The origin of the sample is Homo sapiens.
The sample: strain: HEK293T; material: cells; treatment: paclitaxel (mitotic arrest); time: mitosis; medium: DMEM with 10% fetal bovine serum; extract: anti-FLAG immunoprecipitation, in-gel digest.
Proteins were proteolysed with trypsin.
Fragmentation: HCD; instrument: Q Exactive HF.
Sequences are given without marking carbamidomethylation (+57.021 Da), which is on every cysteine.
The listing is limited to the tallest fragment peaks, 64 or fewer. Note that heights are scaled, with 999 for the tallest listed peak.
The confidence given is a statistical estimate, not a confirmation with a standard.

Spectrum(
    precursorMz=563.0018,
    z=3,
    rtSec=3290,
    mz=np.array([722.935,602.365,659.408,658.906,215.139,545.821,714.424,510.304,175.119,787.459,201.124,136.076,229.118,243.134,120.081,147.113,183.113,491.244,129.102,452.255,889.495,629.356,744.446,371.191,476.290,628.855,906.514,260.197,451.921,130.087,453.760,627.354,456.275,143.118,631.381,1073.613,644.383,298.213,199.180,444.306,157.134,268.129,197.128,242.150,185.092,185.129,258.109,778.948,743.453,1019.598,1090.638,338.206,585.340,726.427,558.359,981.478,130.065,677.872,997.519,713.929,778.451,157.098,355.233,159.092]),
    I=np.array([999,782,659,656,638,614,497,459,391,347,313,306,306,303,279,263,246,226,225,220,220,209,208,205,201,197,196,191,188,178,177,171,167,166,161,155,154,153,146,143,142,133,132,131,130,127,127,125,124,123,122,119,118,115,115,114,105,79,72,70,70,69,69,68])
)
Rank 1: LEQLLALYVAEIRR, probability 99%
Modified residues: none
Elemental formula: C77H131N21O21
Matched intensity: 64%
Cleavages seen: 11 of 13
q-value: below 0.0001
Protein match: Death domain-associated protein 6 (DAXX, Q9UER7)
Location: 191-204
Measured neutral mass: 1685.984 Da
Order not shown by the fragments: A10-E11, I12-R13
Annotation: imm(Y) (136.076); int. LA-28 (157.134); y1 (175.119); int. LA (185.129); a2 (215.139); int. QL (242.150); b2 (243.134); int. EQ (258.109); int. LLA (298.213); int. QLL (355.233); b3 (371.191); y3 (444.306); y7^2 (453.760); y8^2 (510.304); y9^2 (545.821); y10^2 (602.365); y5-17 (627.354); y5 (644.383); y11^2 (658.906); y11^2 isotope (659.408); y12-18^2 (713.929); y12-17^2 (714.424); y12^2 (722.935); y6-17 (726.427); y6 (743.453); y13-18^2 (778.451); y13-17^2 (778.948); y13^2 (787.459); y7-17 (889.495); y7 (906.514); y8 (1019.598); y9-17 (1073.613); y9 (1090.638)